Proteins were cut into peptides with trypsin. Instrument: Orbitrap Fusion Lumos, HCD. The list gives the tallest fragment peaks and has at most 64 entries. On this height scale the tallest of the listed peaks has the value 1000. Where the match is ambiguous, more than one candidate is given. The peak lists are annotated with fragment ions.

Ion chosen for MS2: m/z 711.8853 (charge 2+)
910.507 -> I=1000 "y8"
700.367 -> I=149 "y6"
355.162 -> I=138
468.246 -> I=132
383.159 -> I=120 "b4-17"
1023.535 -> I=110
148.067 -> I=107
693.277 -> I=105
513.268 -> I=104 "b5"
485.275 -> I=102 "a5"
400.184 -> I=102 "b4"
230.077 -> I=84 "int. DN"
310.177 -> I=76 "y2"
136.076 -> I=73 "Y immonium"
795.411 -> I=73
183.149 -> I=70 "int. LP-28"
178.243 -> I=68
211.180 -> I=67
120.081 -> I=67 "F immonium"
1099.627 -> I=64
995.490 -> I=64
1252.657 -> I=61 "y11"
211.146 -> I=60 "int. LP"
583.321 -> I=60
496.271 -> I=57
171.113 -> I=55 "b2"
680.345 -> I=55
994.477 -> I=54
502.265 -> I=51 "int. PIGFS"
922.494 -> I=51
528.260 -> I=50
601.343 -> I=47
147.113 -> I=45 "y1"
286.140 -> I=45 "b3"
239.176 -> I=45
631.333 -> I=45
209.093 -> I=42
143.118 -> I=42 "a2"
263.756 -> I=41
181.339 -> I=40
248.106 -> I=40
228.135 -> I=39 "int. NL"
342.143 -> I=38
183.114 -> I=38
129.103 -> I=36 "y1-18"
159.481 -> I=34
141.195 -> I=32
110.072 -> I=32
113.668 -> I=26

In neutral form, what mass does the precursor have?
It is 1421.756 Da, since (m/z − 1.00728) × 2 gives that value.

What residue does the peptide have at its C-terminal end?
Lysine, written K.

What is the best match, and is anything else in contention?
GLDNLPIGFSVYK (prob. 0.99)

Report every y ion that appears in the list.
y1, y2, y6, y8 and y11.